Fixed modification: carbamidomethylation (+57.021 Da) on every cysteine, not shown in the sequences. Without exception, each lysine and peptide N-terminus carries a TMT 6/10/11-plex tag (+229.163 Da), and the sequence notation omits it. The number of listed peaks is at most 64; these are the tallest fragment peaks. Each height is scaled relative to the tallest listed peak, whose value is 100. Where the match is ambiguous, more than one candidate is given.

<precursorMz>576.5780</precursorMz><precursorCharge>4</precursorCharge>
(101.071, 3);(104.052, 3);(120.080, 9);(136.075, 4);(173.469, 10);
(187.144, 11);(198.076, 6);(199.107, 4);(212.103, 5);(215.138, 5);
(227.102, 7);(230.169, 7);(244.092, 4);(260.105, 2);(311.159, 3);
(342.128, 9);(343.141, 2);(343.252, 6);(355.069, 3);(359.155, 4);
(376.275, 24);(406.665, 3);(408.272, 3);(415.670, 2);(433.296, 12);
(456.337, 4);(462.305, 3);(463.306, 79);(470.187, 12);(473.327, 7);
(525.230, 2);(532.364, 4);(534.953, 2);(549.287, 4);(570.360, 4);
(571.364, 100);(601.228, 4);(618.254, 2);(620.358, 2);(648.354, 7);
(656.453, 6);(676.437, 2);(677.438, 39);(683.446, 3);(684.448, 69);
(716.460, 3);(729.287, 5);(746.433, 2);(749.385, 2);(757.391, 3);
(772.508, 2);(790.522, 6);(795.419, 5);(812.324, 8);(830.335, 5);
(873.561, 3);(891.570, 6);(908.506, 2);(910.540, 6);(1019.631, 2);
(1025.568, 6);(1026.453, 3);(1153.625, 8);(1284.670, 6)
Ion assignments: 376.275 (y_1+) | 463.306 (y_2+) | 677.438 (y_4+) | 790.522 (y_5+) | 891.570 (y_6+) | 1019.631 (y_7+) | 343.252 (b_1+) | 456.337 (b_2+) | 571.364 (b_3+) | 684.448 (b_4+) | 910.540 (b_6+) | 1025.568 (b_7+) | 1153.625 (b_8+) | 1284.670 (b_9+) | 772.508 (y_5-H2O+) | 873.561 (y_6-H2O+) | 656.453 (a_4+) | 187.144 (int TL-CO) | 199.107 (int PE-CO) | 215.138 (int TL) | 227.102 (int PE) | 244.092 (int DQ) | 260.105 (int QM) | 342.128 (int PED) | 470.187 (int PEDQ) | 601.228 (int PEDQM) | 729.287 (int PEDQMQ) | 101.071 (imm. Q) | 104.052 (imm. M) | 230.169 (intact tag)
Leading candidate: LLDIPEDQMQTLTISK (confidence 0.99)
Modifications: only the fixed ones | Precursor error: -1.3 ppm | Share of listed intensity explained: 76% | From protein: phenylalanine--tRNA ligase (CTHT_0024970, G0S5P2) | Neutral mass: 2302.283 Da | Order not fixed by the main ion series: P5-E6, T13-I14

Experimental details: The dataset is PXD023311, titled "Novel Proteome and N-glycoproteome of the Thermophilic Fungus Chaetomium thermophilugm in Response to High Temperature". The sample was sourced from Thermochaetoides thermophila. Recorded for this sample: strain: CGMCC 3.17990; material: mycelium; medium: CCM medium; time: 3 days growth; temperature: 30, 50 and 55 °C mixed in one TMT set; fraction: 3. Enzyme: trypsin. The fragmentation method was HCD, and the measurements were made on Q Exactive Plus.